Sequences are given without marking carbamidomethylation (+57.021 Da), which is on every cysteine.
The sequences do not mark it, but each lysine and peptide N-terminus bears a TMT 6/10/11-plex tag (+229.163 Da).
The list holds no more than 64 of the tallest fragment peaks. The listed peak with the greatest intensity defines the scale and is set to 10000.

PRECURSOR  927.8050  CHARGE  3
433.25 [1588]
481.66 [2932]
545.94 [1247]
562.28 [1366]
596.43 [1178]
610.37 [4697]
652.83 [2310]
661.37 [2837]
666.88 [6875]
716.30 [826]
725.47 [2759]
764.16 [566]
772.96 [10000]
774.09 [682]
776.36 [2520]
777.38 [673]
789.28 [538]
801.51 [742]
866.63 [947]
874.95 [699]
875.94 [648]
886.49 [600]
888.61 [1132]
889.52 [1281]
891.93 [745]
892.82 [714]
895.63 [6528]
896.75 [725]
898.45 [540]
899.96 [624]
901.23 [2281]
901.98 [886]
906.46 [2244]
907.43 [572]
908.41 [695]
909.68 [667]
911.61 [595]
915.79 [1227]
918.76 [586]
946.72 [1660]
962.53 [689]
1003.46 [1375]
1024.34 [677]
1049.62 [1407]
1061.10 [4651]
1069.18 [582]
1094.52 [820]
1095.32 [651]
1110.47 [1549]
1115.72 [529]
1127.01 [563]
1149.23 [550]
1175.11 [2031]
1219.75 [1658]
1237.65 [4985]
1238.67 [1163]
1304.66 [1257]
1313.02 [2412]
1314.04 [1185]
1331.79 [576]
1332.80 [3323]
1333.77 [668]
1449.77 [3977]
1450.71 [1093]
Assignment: MEKDEQIPDGMCIDVEGK
Est. probability: 99%
Also possible: none found
Mods: only the fixed ones | Chemical formula: C109[13C]12H200N25[15N]3O39S3 | Calculated mass: 2780.4003 Da | Mass error: -2.6 ppm | Matched intensity: 62% | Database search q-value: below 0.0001 | Protein's organism: Rattus norvegicus | Residues whose order the peaks leave open: M1-D4, E5-Q6, P8-D9, G17-K18
Peaks accounted for:
772.96	b9++
666.88	b7++
1237.65	y9
610.37	b6++
1061.10	b14++
1449.77	y11
1332.80	b7
481.66	b4++
661.37	y4
725.47	y11++
776.36	y5
1175.11	b16++
1219.75	b6
433.25	y2
1110.47	b15++
1049.62	y7
1003.46	b13++
562.28	y3
889.52	y6
1304.66	a7
1238.67	y9 iso1
1450.71	y11 iso1
801.51	b10++
962.53	b4
777.38	y5 iso1
1333.77	b7 iso1

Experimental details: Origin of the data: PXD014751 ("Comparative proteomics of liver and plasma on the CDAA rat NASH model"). Sample species: Rattus norvegicus. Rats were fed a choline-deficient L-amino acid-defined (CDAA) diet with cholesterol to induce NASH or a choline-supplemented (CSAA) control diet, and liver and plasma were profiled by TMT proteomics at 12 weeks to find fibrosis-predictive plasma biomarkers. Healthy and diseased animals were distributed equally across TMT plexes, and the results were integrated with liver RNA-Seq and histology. The sample: strain: Han Wistar (RjHan:WI); time: 12 weeks on diet; diet: CDAA and CSAA animals mixed in one TMT plex. Digestion was done with trypsin. The instrument in this experiment was Orbitrap Fusion Lumos; ions were fragmented by CID. Fragments were measured at unit resolution, so match them within 0.5 m/z.